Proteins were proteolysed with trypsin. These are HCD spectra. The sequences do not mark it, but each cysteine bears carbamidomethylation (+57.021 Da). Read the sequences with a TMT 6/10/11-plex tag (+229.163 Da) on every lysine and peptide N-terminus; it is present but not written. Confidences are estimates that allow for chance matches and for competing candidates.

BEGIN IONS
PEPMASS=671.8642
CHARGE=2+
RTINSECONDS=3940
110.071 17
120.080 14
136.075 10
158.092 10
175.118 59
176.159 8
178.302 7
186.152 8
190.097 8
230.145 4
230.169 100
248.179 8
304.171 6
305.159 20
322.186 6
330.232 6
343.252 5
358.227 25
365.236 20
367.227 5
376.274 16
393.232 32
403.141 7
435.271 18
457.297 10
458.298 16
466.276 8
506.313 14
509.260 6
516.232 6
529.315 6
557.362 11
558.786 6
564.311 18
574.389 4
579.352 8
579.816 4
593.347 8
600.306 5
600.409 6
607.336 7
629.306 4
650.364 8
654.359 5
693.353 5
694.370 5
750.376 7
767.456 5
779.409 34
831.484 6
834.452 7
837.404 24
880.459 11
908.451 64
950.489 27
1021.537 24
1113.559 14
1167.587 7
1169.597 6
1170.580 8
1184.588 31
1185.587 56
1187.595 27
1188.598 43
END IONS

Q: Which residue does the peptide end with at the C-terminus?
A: Arginine (R).

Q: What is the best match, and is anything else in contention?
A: YLSGEEIFR, confident

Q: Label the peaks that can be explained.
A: 230.169: cleaved tag; 908.451: b6; 175.118: y1; 779.409: b5; 393.232: b1; 950.489: y8; 837.404: y7; 1021.537: b7; 305.159: y2-NH3; 365.236: a1; 564.311: y4; 435.271: y3; 506.313: b2; 120.080: imm. F; 880.459: a6; 136.075: imm. Y; 158.092: y1-NH3; 650.364: b4; 593.347: b3; 750.376: y6; 403.141: internal-SGEE; 322.186: y2; 693.353: y5

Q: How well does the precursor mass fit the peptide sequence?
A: Referenced to the computed m/z of 671.8639, the error is +0.5 ppm.

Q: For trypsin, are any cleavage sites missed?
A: Count: 0.

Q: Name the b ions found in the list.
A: b1, b2, b3, b4, b5, b6 and b7.